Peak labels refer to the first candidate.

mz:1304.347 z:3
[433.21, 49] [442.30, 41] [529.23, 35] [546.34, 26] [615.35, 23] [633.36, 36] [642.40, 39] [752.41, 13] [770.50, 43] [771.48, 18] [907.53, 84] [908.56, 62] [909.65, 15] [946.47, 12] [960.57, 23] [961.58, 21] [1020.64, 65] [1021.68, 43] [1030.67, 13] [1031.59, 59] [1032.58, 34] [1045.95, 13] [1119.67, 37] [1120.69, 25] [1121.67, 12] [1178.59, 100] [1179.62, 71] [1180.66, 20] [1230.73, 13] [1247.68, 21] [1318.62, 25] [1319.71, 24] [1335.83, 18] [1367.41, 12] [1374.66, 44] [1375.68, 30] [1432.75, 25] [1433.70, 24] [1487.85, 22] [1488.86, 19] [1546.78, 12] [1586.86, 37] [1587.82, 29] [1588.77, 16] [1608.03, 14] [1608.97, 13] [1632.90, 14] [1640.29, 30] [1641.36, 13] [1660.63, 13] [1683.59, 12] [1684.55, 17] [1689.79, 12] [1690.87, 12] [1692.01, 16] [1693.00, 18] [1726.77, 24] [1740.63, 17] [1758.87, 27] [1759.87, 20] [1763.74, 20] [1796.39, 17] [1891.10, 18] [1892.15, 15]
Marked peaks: 433.21 [b1], 442.30 [y4], 529.23 [y5], 546.34 [b2], 615.35 [b3-H2O], 633.36 [b3], 642.40 [y6], 752.41 [y7-H2O], 770.50 [y7], 771.48 [y7 13C], 907.53 [y8], 908.56 [y8 13C], 946.47 [y18^2], 960.57 [b6], 1020.64 [y9], 1021.68 [y9 13C], 1031.59 [b7], 1032.58 [b7 13C], 1119.67 [y10], 1120.69 [y10 13C], 1178.59 [b8], 1179.62 [b8 13C], 1230.73 [y11-NH3], 1247.68 [y11], 1318.62 [y25^2 or y12], 1367.41 [y26^2], 1374.66 [b10], 1375.68 [b10 13C], 1432.75 [y13], 1433.70 [y13 13C], 1487.85 [b11], 1488.86 [b11 13C], 1586.86 [b12], 1587.82 [b12 13C], 1632.90 [y15], 1640.29 [y31^2], 1683.59 [y32^2], 1689.79 [y16], 1690.87 [y16 13C], 1692.01 [b29^2], 1758.87 [b14], 1759.87 [b14 13C], 1891.10 [y18], 1892.15 [y18 13C]
Possible identities:
  (itraq8)-QLSPTEAFPVLVGDM(ox)DNSGSLNAQVIHQLSPGLR [0.99]
Elemental formula: C163[13C]7H276N47[15N]O55S | From protein: Mitochondrial import receptor subunit TOM40 homolog (Tomm40, Q75Q40) | Protein positions: 140-173 | Precursor neutral mass: 3910.019 Da | Stretches of unproven order: P4-E6, P9-V10, G13-D14, M15-D16, N17-S18, S20-L21, N22-A23, P31-R34

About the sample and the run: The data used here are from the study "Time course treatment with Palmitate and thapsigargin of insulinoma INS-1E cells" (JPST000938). The sample comes from Rattus rattus. Sample conditions: material: INS-1E insulinoma cells; strain: INS-1E. The protease here was trypsin. Mass spectrometer: LTQ Orbitrap Velos. Fragmentation method: CID. Expect fragment mass errors of up to 0.5 m/z.